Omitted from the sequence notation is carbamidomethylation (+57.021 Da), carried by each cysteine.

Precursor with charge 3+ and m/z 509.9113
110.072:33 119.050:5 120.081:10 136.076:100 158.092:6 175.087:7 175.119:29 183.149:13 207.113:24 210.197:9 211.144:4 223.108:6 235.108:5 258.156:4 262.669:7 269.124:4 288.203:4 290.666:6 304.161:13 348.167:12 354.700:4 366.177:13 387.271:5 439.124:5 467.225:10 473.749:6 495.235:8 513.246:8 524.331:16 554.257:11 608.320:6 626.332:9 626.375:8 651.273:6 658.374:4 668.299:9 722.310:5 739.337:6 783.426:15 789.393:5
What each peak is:
- 175.12: y1 +R
- 304.16: y2 +E
- 467.23: y3 +Y
- 554.26: y4 +S
- 668.30: y5 +N
- 739.34: y6 +A
- 366.18: b3 +EVH
- 513.25: b4 +F
- 626.33: b5 +L
- 789.39: b6 +Y
- 158.09: y1-NH3
- 651.27: y5-NH3
- 722.31: y6-NH3
- 348.17: b3-H2O
- 495.24: b4-H2O
- 608.32: b5-H2O
- 207.11: int. YA-CO
- 235.11: int. YA
- 110.07: imm. H
- 120.08: imm. F
- 136.08: imm. Y
Interpretation: EVHFLYANSYER
Probability correct: 0.99
PTMs: none
Formula: C70H98N18O21
Calculated mass: 1526.7154 Da
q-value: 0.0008
From protein: Catabolite repressor/activator (cra, P0ACP3)
Residues: 211-222
Neutral mass: 1526.712 Da
Order taken from the database: E1-H3

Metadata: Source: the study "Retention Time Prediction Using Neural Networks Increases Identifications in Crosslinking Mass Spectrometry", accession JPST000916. Sample: Escherichia coli. The sample: strain: K-12 BW25113; material: cell lysate (soluble high molecular weight proteome); treatment: crosslinked with disuccinimidyl suberate; extract: SEC fractions pooled, SCX and hSAX fractionation; fraction: SCX 18, hSAX 10. Enzyme: trypsin. The mass spectrometer used for acquisition was Q Exactive.